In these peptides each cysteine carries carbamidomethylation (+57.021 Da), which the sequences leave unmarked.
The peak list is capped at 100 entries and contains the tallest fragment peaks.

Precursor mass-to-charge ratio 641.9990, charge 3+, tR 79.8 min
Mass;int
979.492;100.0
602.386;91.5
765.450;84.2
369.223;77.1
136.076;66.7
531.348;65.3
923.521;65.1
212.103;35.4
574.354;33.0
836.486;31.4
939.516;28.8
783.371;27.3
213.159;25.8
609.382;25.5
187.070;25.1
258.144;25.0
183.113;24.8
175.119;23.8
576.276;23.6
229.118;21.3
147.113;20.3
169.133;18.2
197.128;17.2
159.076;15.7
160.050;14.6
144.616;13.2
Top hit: ASAMNVQGELSAYASVVVK (good)
Theoretical neutral mass: 1922.9772 Da | Mass error: -1.0 ppm | Explained intensity: 53% | Cleavages seen: 7 of 18 | Taxon: Mus musculus | Observed mass: 1922.975 Da | Stretches of unproven order: A1-S2, A3-L10, S15-V18
Fragment assignments:
  136.076 imm Y
  147.113 y1
  159.076 b2
  187.070 int. GE
  212.103 b3-H2O
  258.144 int. ASV
  531.348 y5
  602.386 y6
  765.450 y7
  836.486 y8
  923.521 y9

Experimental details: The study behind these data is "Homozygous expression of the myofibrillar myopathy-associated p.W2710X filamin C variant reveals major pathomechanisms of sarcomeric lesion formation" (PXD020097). Organism of origin: Mus musculus. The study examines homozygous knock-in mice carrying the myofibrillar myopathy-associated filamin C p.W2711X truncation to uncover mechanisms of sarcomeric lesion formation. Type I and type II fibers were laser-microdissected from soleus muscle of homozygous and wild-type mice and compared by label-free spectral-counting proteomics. Sample conditions: material: soleus muscle fiber sarcoplasm, laser-microdissected; extract: tryptic digest. The proteins had been digested by trypsin. Recorded on Q Exactive.